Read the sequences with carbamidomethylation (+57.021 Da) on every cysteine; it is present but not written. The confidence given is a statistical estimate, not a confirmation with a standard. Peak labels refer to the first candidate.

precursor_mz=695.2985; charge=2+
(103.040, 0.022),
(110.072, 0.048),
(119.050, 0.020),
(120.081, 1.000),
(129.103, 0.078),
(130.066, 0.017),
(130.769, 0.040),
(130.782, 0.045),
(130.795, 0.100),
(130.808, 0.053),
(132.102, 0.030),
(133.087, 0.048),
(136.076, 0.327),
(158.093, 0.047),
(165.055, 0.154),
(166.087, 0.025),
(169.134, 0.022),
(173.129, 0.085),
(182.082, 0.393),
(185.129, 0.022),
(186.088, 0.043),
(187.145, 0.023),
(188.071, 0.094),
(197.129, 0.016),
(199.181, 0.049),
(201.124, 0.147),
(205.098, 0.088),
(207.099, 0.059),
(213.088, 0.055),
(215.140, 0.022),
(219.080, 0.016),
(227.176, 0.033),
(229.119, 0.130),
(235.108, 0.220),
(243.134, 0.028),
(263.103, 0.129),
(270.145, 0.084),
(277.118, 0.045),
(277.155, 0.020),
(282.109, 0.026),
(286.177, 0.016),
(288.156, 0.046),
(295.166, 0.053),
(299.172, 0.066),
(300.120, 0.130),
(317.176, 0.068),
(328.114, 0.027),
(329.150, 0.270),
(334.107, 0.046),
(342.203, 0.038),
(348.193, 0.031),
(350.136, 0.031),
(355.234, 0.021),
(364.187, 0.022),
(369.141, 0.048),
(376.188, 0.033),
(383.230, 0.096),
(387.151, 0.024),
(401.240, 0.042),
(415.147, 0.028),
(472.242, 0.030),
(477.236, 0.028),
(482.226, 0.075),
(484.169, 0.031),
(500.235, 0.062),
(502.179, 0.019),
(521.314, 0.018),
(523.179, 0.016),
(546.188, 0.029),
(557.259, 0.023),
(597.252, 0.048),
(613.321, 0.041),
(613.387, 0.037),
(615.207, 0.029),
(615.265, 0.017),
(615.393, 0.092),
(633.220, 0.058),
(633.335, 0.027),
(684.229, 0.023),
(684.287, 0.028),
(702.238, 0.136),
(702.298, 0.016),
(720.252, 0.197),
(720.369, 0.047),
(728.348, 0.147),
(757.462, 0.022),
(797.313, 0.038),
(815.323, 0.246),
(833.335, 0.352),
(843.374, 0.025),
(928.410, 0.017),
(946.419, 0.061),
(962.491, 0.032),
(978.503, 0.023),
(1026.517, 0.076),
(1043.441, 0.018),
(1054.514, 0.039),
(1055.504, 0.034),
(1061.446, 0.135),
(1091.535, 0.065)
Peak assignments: y1 (182.08); y2 (329.15); y4 (557.26); b2 (219.08); b3 (334.11); b5 (546.19); b6 (633.22); b7 (720.25); b8 (833.34); b9 (946.42); b10 (1061.45); b6-H2O (615.21); b7-H2O (702.24); b8-H2O (815.32); b9-H2O (928.41); b10-H2O (1043.44); int(SI-CO) (173.13); int(II-CO) (199.18); int(SI) (201.12); int(DP) (213.09); int(II) (227.18); int(ID) (229.12); int(DF-CO) (235.11); int(DF) (263.10); int(SSI-H2O) (270.15); int(SDP-H2O) (282.11); int(SSI) (288.16); int(SDP) (300.12); int(DPD) (328.11); int(IID) (342.20); int(IDF) (376.19); int(PDSS) (387.15); int(SSII) (401.24); int(SDPD) (415.15); int(PDSSI) (500.24); int(PDSSII) (613.32); imm(F) (120.08); imm(Y) (136.08)
Possible identities:
  MSDPDSSIIDFY 99%
Molecular formula: C61H88N12O23S
Calculated monoisotopic mass: 1388.5806 Da
Precursor mass error: +1.3 ppm
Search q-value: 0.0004
Taxon: Homo sapiens
Residues the ladder does not order: M1-S2, P4-D5

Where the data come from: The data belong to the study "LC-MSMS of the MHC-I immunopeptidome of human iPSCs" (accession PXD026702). The analysed material came from Homo sapiens. Experimental condition: strain: Fibro-iPSC; material: cells; treatment: interferon gamma; dose: 40 ng/mL; time: 72 hours; extract: MHC class I immunoprecipitation (W6/32). The peptides were measured without protease digestion. The mass spectrometer used for acquisition was Q Exactive HF.